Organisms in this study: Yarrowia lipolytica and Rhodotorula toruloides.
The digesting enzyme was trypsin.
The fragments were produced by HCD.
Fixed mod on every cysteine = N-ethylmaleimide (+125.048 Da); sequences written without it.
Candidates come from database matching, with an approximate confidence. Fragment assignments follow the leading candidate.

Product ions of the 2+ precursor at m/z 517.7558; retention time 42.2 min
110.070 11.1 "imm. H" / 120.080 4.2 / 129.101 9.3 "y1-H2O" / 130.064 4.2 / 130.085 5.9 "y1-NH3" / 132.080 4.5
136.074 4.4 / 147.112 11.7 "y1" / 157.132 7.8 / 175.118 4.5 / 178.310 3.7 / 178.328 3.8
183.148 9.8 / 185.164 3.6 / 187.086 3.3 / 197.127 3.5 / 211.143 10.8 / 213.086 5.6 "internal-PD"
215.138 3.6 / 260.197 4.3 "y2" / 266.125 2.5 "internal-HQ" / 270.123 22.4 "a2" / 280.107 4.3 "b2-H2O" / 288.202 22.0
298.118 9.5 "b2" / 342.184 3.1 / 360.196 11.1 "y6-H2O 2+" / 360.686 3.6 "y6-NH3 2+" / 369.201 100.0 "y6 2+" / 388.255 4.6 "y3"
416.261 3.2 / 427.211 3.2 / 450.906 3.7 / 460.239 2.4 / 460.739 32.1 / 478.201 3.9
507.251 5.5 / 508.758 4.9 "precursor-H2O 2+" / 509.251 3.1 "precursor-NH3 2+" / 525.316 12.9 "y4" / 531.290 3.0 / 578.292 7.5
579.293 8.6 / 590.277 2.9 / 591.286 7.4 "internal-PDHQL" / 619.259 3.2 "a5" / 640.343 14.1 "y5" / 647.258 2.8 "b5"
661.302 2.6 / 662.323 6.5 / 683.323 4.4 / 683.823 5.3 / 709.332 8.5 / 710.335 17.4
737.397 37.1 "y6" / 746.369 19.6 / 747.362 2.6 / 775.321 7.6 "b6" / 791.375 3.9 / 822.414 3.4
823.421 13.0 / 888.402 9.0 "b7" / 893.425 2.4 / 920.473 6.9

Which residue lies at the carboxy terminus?
Lysine (K)

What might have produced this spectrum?
(pyro)-QWPDHQLK (99%)

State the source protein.
Short-chain dehydrogenase/reductase SDR family protein (Rt10032_c08g3651, A0A511KJJ1, Rhodotorula toruloides), residues 81 to 88; number of other genes with the same peptide: 1.

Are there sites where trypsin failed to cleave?
No.